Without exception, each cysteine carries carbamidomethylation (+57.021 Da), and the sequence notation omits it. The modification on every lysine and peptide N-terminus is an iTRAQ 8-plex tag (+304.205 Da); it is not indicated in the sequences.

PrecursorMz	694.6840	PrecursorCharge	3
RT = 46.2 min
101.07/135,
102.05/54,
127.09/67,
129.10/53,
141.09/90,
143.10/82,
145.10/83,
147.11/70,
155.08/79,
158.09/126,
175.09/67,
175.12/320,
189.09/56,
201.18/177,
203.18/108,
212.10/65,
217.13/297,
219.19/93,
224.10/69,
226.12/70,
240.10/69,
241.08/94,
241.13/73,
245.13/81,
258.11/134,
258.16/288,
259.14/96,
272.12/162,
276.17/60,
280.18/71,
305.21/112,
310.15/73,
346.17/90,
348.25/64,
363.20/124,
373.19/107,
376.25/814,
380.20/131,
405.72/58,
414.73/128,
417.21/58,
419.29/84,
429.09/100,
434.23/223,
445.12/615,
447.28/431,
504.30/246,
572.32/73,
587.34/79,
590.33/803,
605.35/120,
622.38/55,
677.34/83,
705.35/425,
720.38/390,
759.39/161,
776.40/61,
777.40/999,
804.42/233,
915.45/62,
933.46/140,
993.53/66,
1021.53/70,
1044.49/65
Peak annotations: 175.12 = y1 +R; 276.17 = y2 +T; 363.20 = y3 +S; 434.23 = y4 +A; 590.33 = y6 +GV; 705.35 = y7 +D; 804.42 = y8 +V; 933.46 = y9 +E; 376.25 = b1 +A; 447.28 = b2 +A; 504.30 = b3 +G; 605.35 = b4 +T; 720.38 = b5 +D; 777.40 = b6 +G; 1021.53 = b8 +PF; 158.09 = y1-NH3; 258.16 = y2-H2O; 259.14 = y2-NH3; 346.17 = y3-NH3; 417.21 = y4-NH3; 572.32 = y6-H2O; 915.45 = y9-H2O; 1044.49 = y10-NH3; 587.34 = b4-H2O; 759.39 = b6-H2O; 348.25 = a1; 419.29 = a2; 993.53 = a8; 127.09 = internal GP-CO; 155.08 = internal GP; 189.09 = internal ST; 217.13 = internal PF-CO; 240.10 = internal QE-H2O; 245.13 = internal PF; 258.11 = internal QE; 272.12 = internal VDG; 373.19 = internal PFQ; 101.07 = immonium Q; 102.05 = immonium E; 305.21 = intact tag
Sequence: AAGTDGPFQEVDGVASTR (high, 99%)
Mods: only the fixed ones
Elemental formula: C81[13C]7H140N25[15N]O32
Monoisotopic mass: 2081.0332 Da
Precursor mass error: -1.5 ppm
Bonds covered: 15 of 17
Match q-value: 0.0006
Precursor neutral mass: 2081.030 Da

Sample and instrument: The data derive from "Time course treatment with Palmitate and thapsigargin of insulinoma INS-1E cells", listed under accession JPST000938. Organism of origin: Rattus rattus. Digestion of the proteins employed trypsin. Mass spectrometer: LTQ Orbitrap Velos. Fragmentation method: HCD.